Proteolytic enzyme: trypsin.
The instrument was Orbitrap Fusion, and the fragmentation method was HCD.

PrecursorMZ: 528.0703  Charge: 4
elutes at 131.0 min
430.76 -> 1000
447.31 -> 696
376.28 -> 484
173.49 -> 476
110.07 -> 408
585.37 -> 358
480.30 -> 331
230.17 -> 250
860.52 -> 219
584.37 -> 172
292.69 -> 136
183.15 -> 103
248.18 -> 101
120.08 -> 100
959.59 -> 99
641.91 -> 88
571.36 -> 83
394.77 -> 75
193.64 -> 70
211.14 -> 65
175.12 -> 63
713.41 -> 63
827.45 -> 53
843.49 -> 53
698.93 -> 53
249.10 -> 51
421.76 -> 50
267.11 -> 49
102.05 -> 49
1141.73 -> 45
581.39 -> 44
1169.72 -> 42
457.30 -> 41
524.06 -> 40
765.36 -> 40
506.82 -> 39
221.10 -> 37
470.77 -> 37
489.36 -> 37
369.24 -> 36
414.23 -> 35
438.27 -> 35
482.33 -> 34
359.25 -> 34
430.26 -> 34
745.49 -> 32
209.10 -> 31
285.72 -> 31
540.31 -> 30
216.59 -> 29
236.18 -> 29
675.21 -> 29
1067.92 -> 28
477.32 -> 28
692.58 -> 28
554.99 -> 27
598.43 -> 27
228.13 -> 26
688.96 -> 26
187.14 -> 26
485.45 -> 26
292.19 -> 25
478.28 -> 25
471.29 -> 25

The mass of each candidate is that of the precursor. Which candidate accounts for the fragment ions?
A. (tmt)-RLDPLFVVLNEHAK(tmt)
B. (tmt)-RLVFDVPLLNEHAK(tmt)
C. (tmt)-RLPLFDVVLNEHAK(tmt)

Candidate B. Matched b and y ions stand at 14 for A, 20 for B and 14 for C.

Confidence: 99%
What each peak is: b5^2+ = 430.76 | y2 = 447.31 | y1 = 376.28 | imm H = 110.07 | b8^2+ = 585.37 | b6^2+ = 480.30 | whole tag = 230.17 | b5 = 860.52 | y3 = 584.37 | y3^2+ = 292.69 | int(PL-CO) = 183.15 | imm F = 120.08 | b6 = 959.59 | b9^2+ = 641.91 | b1^2+ = 193.64 | int(PL) = 211.14 | y4 = 713.41 | y5 = 827.45 | b5-NH3 = 843.49 | b10^2+ = 698.93 | int(EH-H2O) = 249.10 | b5-H2O^2+ = 421.76 | int(EH) = 267.11 | imm E = 102.05 | a8 = 1141.73 | b3-NH3 = 581.39 | b8 = 1169.72 | y6^2+ = 470.77 | y5^2+ = 414.23 | int(PLLN) = 438.27 | b2-NH3 = 482.33 | y1-NH3 = 359.25 | b4 = 745.49 | int(HA) = 209.10 | b12^3+ = 554.99 | b3 = 598.43 | int(LN) = 228.13 | b6-H2O^2+ = 471.29